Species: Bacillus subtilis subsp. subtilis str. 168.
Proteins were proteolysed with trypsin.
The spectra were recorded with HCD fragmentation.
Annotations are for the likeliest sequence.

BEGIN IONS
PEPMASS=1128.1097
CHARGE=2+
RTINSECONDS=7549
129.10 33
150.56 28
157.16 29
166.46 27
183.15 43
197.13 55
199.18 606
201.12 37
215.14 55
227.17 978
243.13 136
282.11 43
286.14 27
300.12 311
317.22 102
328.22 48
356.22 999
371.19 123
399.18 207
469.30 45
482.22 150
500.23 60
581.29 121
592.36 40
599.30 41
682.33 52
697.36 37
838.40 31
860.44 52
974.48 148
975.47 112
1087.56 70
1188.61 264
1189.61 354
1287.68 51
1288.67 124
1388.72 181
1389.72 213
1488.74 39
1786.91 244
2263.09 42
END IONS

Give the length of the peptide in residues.
21 amino acid residues.

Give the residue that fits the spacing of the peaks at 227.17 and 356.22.
The gap equals 129.05 and corresponds to glutamate (E), which has a residue mass of 129.04.

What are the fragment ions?
129.10 y1-H2O, 197.13 int TL-H2O, 199.18 a2, 201.12 int VT, 215.14 int TL, 227.17 b2, 243.13 int LE, 282.11 int PSD-H2O, 300.12 int PSD, 317.22 y3, 328.22 a3, 356.22 b3, 399.18 int PSDV, 469.30 b4, 500.23 int PSDVT, 599.30 int PSDVTV, 860.44 y8, 974.48 y9, 1087.56 y10, 1188.61 y11, 1189.61 y11 isotope, 1287.68 y12, 1388.72 y13, 1389.72 y13 isotope, 1786.91 y17

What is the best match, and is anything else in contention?
LLEIPSDVTVTLNDNNTVAVK
How sure: 99%